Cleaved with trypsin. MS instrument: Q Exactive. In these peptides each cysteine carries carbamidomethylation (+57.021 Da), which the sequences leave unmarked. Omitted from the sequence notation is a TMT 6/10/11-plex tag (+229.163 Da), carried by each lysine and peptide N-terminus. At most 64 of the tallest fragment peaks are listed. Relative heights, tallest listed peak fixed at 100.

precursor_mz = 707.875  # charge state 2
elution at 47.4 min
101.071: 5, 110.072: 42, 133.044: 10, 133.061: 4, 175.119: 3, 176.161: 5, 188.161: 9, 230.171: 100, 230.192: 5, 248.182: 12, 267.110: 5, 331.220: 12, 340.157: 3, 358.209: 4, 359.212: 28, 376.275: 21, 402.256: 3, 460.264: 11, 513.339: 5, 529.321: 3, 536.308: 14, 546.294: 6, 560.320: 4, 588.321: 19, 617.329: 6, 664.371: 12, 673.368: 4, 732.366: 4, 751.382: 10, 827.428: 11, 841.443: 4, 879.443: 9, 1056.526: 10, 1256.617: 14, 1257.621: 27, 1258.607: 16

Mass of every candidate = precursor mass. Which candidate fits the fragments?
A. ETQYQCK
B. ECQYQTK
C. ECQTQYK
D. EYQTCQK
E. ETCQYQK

Choice A, ETQYQCK. The matched b and y ions number 10 for A, 3 for B, 3 for C, 5 for D and 4 for E.

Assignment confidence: 99%
Assigned peaks:
101.071,imm Q
133.044,imm C(cam)
230.171,tag ion
331.220,a1
359.212,b1
376.275,y1
460.264,b2
536.308,y2
560.320,a3
588.321,b3
664.371,y3
751.382,b4
827.428,y4
879.443,b5
1056.526,y6